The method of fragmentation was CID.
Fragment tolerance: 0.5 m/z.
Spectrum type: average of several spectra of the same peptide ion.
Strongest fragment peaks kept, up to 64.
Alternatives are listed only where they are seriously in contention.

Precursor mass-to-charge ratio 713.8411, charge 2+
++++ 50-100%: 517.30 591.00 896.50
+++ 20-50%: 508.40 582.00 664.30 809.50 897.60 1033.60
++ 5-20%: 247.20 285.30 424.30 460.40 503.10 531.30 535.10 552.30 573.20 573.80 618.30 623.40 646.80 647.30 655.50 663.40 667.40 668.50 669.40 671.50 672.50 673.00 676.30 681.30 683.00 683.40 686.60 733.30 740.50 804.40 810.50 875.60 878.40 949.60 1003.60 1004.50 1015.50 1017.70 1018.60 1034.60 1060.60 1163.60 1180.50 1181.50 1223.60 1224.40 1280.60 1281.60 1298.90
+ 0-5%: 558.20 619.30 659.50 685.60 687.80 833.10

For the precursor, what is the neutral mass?
Taking the proton mass 1.00728 off the m/z and then multiplying by 2 gives 1425.668 Da.

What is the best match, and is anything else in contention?
VFFHSDAAQGYGK - 99%

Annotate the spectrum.
ion	m/z
y9	896.50
y10++	517.30
y11++	591.00
y10	1033.60
y11-H2O++	582.00
y9 M+1	897.60
y8	809.50
y10-H2O++	508.40
y12++	664.30
y11	1180.50
y4	424.30
y6	623.40
y10 M+1	1034.60
b11	1223.60
b9	1003.60
b6	733.30
y5	552.30
b4	531.30
y8 M+1	810.50
b7	804.40
b11 M+1	1224.40
b5	618.30
y11 M+1	1181.50
y9-H2O	878.40
b12	1280.60
y12-H2O++	655.50
b9 M+1	1004.50
b8	875.60
y10-H2O	1015.50
b10	1060.60
y11-NH3	1163.60
b2	247.20
b12 M+1	1281.60
b5 M+1	619.30